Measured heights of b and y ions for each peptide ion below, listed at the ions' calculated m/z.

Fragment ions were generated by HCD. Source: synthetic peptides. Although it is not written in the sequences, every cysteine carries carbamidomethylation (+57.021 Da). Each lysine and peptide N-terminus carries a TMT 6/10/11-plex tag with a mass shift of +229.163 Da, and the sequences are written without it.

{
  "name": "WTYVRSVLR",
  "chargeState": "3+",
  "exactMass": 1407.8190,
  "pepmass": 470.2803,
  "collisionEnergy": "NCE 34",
  "x": [175.119,288.203,315.706,365.240,387.271,416.250,446.772,468.269,474.303,497.296,511.785,517.297,561.319,617.861,680.361,779.429],
  "rel": [100,15,4,10,17,12,10,22,72,18,19,65,72,76,58,10],
  "ann": ["y1","y2","y5 2+","y6 2+","y3","b1","y7 2+","b5 2+","y4","y8 2+","b6 2+","b2","b7 2+","b8 2+","b3","b4"]
}

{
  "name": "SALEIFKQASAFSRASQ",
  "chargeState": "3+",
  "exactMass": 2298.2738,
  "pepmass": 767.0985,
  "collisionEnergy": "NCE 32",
  "x": [317.202,388.239,461.247,501.323,548.279,624.392,630.366,688.421,695.347,705.389,723.940,743.450,778.923,802.974,835.465,853.416,876.508,890.518,899.986,920.024,924.453,956.528,992.047,1052.512],
  "rel": [30,30,9,22,22,96,70,100,17,35,74,43,48,57,48,43,43,17,26,30,43,35,30,30],
  "ann": ["b1","b2","y4","b3","y5","b7 2+","b4","b8 2+","y6","y11 2+","b9 2+","b5","y12 2+","b11 2+","y13 2+","y8","b12 2+","b6","y14 2+","b13 2+","y9","y15 2+","y16 2+","y10"]
}

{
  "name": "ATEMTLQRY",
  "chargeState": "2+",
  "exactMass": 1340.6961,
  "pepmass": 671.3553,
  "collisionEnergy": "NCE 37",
  "x": [182.081,301.207,338.182,402.255,466.241,531.298,579.325,580.818,662.338,680.373,763.386,811.413,876.470,940.456,1004.528,1041.503],
  "rel": [9,29,8,18,10,77,9,14,90,10,100,25,33,11,25,29],
  "ann": ["y1","b1","y2","b2","y3","b3","y4","b8 2+","b4","y5","b5","y6","b6","y7","b7","y8"]
}

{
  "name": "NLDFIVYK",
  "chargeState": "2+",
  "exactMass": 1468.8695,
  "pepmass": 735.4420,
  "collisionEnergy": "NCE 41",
  "x": [344.213,376.276,457.297,539.339,572.324,638.407,719.393,751.492,832.477,898.560,931.545,1013.587,1094.608,1126.671],
  "rel": [47,32,13,42,100,28,56,10,35,12,15,6,2,2],
  "ann": ["b1","y1","b2","y2","b3","y3","b4","y4","b5","y5","b6","y6","b7","y7"]
}

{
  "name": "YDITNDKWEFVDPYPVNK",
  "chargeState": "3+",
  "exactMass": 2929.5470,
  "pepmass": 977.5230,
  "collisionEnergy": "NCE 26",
  "x": [376.276,473.782,490.319,508.260,621.345,654.864,686.440,747.903,849.503,885.959,935.493,946.556,951.462,990.553,993.006,1061.583,1123.065,1212.154,1307.720],
  "rel": [10,3,4,7,2,3,14,4,2,8,20,54,8,15,100,9,11,6,3],
  "ann": ["y1","y6 2+","y2","b2","b3","b7 2+","y4","b8 2+","y5","b10 2+","b11 2+","y6","b6","y12 2+","b12 2+","y7","b14 2+","y16 2+","y9"]
}

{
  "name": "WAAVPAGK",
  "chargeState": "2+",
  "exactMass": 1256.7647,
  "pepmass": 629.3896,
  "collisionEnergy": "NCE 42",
  "x": [376.276,416.250,433.297,487.287,504.334,558.324,601.387,657.392,700.456,771.493,842.530],
  "rel": [14,36,21,55,13,87,100,24,10,4,5],
  "ann": ["y1","b1","y2","b2","y3","b3","y4","b4","y5","y6","y7"]
}

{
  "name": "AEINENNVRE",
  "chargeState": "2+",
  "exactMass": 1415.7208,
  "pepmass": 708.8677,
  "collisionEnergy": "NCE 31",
  "x": [301.207,430.250,631.316,635.341,657.377,786.419,874.401,900.462,987.485,1014.505,1116.528],
  "rel": [33,67,67,100,33,67,33,33,67,67,67],
  "ann": ["b1","b2","y5","b9 2+","b4","b5","y7","b6","y8","b7","y9"]
}

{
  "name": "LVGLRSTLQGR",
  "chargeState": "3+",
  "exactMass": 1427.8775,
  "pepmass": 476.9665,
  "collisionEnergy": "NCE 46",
  "x": [175.119,232.140,343.254,360.199,384.768,428.284,442.323,473.283,478.808,494.288,499.344,535.350,543.823,574.331,612.428,627.890,661.363,930.548,956.609],
  "rel": [56,22,87,25,13,4,45,26,14,5,100,3,6,21,18,4,46,4,1],
  "ann": ["y1","y2","b1","y3","b5 2+","b6 2+","b2","y4","b7 2+","y9 2+","b3","b8 2+","y10 2+","y5","b4","b10 2+","y6","y8","b7"]
}

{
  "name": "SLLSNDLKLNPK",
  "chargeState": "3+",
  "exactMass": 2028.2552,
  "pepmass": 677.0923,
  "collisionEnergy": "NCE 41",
  "x": [317.202,376.276,430.286,473.328,529.360,543.370,585.902,587.371,630.402,643.416,665.411,700.456,721.953,743.953,744.445,778.974,800.495,857.037,859.472,972.556,1057.713,1442.898,1486.899,1556.941],
  "rel": [43,25,38,100,8,25,28,23,10,3,25,21,6,8,12,14,5,2,53,15,3,2,2,3],
  "ann": ["b1","y1","b2","y2","y5 2+","b3","y6 2+","y3","b4","y7 2+","b8 2+","y4","b9 2+","y9 2+","b5","b10 2+","y10 2+","y11 2+","b6","b7","y5","b9","y9","b10"]
}

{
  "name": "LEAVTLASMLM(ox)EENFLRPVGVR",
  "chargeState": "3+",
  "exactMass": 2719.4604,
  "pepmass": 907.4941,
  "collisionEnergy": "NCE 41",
  "x": [175.119,331.209,343.254,472.297,527.330,529.317,543.334,593.838,642.402,743.450,856.534,927.571,1014.603,1145.644],
  "rel": [100,14,65,83,70,24,70,13,60,94,34,43,22,9],
  "ann": ["y1","y3","b1","b2","y5","y9 2+","b3","y10 2+","b4","b5","b6","b7","b8","b9"]
}

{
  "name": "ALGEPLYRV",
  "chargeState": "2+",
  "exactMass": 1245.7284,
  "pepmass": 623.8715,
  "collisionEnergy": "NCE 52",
  "x": [118.086,274.187,301.207,414.291,417.229,437.251,471.313,550.335,600.355,647.388,697.408,810.492,833.452],
  "rel": [1,9,89,42,2,4,72,2,100,12,14,3,1],
  "ann": ["y1","y2","b1","b2","y7 2+","y3","b3","y4","b4","y5","b5","b6","y7"]
}

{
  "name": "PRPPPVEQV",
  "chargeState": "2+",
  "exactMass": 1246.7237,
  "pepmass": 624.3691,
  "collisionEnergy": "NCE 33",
  "x": [118.086,246.145,339.218,375.187,387.745,437.279,501.800,565.830,571.309,668.361,765.414,873.551,1002.593],
  "rel": [3,14,12,5,23,14,72,100,4,11,6,19,24],
  "ann": ["y1","y2","b4 2+","y3","b5 2+","b6 2+","b7 2+","b8 2+","y5","y6","y7","b6","b7"]
}

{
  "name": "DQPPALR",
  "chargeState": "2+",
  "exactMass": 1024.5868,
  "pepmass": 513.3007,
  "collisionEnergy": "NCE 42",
  "x": [175.119,288.203,345.197,456.293,473.256,553.346,570.308,667.361,681.404,738.398,851.482],
  "rel": [88,9,56,9,100,36,12,6,65,35,6],
  "ann": ["y1","y2","b1","y4","b2","y5","b3","b4","y6","b5","b6"]
}

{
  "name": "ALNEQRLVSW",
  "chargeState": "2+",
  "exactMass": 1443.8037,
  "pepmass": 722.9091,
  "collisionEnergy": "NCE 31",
  "x": [205.097,292.129,301.207,414.291,471.272,527.814,528.334,577.348,620.864,657.377,660.383,785.435,788.441,917.484,941.537,1031.527,1054.621,1144.611,1153.689,1240.721],
  "rel": [20,41,40,34,51,30,35,64,53,100,8,22,91,13,4,38,3,57,11,4],
  "ann": ["y1","y2","b1","b2","b6 2+","b7 2+","b3","b8 2+","b9 2+","b4","y5","b5","y6","y7","b6","y8","b7","y9","b8","b9"]
}